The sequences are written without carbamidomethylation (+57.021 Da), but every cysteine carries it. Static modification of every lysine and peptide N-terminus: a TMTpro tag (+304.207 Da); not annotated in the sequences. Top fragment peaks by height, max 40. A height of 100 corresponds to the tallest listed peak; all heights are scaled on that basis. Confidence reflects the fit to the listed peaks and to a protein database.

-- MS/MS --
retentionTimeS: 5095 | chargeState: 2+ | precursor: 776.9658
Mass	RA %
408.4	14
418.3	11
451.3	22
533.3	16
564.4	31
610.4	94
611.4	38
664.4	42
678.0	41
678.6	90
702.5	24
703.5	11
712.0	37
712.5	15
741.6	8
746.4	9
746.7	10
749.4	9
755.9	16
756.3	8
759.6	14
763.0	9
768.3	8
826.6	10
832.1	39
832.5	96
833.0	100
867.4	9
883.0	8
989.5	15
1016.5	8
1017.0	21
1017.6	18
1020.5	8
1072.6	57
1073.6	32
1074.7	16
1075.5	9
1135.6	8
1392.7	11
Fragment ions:
418.3,b1
451.3,y1
533.3,b2
564.4,y2
664.4,b3
749.4,a4
989.5,b6
1020.5,y6
1135.6,y7
Peptide call: LDMIPDLK 0.90
Elemental formula: C58[13C]14H123N11[15N]4O19S
Calculated mass: 1551.9191 Da
Precursor error: -1.4 ppm
Matched intensity: 16%
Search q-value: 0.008
Protein match: Myoferlin (MYOF, Q9NZM1)
Residues: 1921-1928
Order not shown by the fragments: I4-D6

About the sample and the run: Sample species: Homo sapiens. OOPS (AGPC phase partition) interfaces and inputs solubilised in RapiGest, reduced, alkylated, trypsin digested, TMTpro labelled, high-pH reverse-phase fractionated; nano-LC C18 on Orbitrap Eclipse, DDA with TMT MS2/MS3. Sample details: material: cultured cells; mixed conditions: mesothelioma patient-derived cell lines 7T, 8T, 13T and healthy primary control cells. Digestion enzyme: trypsin. Fragmentation was done with CID. Fragment masses are of low resolution, good to about 0.5 m/z.